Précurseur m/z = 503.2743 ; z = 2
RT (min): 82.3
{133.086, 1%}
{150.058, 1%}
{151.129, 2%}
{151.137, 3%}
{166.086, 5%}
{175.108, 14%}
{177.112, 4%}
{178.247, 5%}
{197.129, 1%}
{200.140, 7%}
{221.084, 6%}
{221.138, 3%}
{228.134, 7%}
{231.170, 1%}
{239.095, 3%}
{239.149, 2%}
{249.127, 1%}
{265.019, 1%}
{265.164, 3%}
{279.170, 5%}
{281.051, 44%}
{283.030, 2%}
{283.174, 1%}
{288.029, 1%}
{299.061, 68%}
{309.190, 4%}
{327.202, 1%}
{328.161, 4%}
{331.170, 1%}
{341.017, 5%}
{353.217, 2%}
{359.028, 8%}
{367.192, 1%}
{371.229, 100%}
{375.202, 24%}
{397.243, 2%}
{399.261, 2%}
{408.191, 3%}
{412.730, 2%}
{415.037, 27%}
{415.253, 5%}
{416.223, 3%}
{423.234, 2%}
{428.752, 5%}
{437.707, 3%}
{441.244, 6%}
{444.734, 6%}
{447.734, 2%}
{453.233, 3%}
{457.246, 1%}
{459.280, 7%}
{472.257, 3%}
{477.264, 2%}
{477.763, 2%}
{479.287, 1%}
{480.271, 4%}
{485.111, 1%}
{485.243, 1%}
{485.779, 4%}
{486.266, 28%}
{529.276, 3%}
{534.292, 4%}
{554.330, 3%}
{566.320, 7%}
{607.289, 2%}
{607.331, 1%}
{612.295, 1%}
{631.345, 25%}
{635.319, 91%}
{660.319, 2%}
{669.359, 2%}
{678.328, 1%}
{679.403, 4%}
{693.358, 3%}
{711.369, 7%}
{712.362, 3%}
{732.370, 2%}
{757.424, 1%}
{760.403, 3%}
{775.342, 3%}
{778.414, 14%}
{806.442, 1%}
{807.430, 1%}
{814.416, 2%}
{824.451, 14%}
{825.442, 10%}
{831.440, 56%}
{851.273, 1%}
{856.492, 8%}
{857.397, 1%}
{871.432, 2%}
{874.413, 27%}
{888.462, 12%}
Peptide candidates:
#1 NIFPYPVGV	secure
PTMs: none; Formula: C50H72N10O12; Monoisotopic mass: 1004.5331 Da; Precursor mass error: +0.9 ppm; Explained intensity: 47%; Bonds covered: 7 of 8; Source protein: Protein SCAF11 (SCAF11, Q99590); Protein positions: 1227-1235; Neutral mass: 1004.534 Da
Labelled peaks: 371.229 y4, 635.319 b5, 831.440 b7, 631.345 y6, 375.202 b3, 175.108 y2, 778.414 y7, 888.462 b8, 200.140 a2, 228.134 b2, 534.292 y5, 472.257 b4, 408.191 int. FPY, 353.217 y4-H2O, 732.370 b6, 814.416 b7-NH3, 871.432 b8-NH3, 197.129 int. PV, 457.246 int. PYPV

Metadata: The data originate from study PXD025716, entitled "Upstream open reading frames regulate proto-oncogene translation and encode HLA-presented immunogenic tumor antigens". Sample: Homo sapiens. The sample: material: CD34-enriched hematopoietic progenitor cells from mobilized blood; clinical group: benign (no hematological malignancy); extract: HLA class I peptides (W6/32 immunoaffinity); method: nano-LC-MS/MS, Orbitrap Fusion Lumos, CID, positive. Peptides analyzed as is, no protease digest. Fragmentation technique: CID.